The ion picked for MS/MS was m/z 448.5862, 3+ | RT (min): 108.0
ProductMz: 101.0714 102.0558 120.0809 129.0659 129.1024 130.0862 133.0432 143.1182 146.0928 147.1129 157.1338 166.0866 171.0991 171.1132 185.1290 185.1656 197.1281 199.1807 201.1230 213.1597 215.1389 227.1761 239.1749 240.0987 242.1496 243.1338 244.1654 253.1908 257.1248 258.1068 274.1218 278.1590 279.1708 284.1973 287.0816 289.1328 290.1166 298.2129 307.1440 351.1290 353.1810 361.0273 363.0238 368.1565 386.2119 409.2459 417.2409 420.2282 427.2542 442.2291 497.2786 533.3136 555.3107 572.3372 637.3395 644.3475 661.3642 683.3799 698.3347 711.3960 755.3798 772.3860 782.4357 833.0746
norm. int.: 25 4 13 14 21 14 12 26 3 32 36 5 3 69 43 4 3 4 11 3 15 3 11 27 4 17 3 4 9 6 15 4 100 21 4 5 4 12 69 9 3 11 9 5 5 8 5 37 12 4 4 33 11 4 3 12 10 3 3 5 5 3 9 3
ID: LALEQQQLIC(+57.02)K 99%
Modified residues: carbamidomethylation on C10; Chemical formula: C58H102N16O18S; Theoretical neutral mass: 1342.7279 Da; Protein: Calcium homeostasis endoplasmic reticulum protein (CHERP, Q8IWX8); Neutral mass: 1342.737 Da; Residues whose order the peaks leave open: L1-A2
Peak annotations: 101.0714 (imm(Q)), 102.0558 (imm(E)), 129.1024 (y1-18), 130.0862 (y1-17), 133.0432 (imm(C(cam))), 147.1129 (y1), 157.1338 (a2), 185.1290 (b2), 289.1328 (y2-18), 290.1166 (y2-17), 298.2129 (b3), 307.1440 (y2), 409.2459 (b4-18), 420.2282 (y3), 427.2542 (b4), 442.2291 (internal ALEQ), 533.3136 (y4), 555.3107 (b5), 644.3475 (y5-17), 661.3642 (y5), 683.3799 (b6)

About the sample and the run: Organism: Homo sapiens. The sample: material: colorectal tissue, microdissected cells (FFPE); clinical group: cancer. The protease used was trypsin. Fragmentation was done with HCD.